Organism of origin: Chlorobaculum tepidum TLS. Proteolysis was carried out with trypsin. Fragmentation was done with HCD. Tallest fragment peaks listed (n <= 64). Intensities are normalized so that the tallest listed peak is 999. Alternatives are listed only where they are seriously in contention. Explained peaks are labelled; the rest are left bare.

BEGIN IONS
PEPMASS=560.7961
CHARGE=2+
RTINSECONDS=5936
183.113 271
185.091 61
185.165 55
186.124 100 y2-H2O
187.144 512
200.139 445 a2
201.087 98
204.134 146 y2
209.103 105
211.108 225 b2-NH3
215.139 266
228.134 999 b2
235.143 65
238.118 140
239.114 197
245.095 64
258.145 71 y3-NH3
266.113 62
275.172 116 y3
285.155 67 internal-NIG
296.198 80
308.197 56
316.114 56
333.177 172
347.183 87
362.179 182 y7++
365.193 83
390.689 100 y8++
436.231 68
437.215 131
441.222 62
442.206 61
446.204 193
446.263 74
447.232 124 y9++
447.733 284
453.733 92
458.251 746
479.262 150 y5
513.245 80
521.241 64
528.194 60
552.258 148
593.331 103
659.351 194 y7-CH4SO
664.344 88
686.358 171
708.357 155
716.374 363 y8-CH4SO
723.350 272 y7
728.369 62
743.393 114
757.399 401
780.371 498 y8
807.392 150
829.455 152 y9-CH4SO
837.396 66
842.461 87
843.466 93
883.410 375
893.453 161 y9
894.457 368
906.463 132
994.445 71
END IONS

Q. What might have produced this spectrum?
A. LNIGPM[Oxidation]GFAGK
Conf.: 99%

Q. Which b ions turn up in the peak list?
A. b2.

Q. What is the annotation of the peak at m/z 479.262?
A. You are looking at y5 at m/z 479.262, which corresponds to the last 5 residues (GFAGK), charge 1+.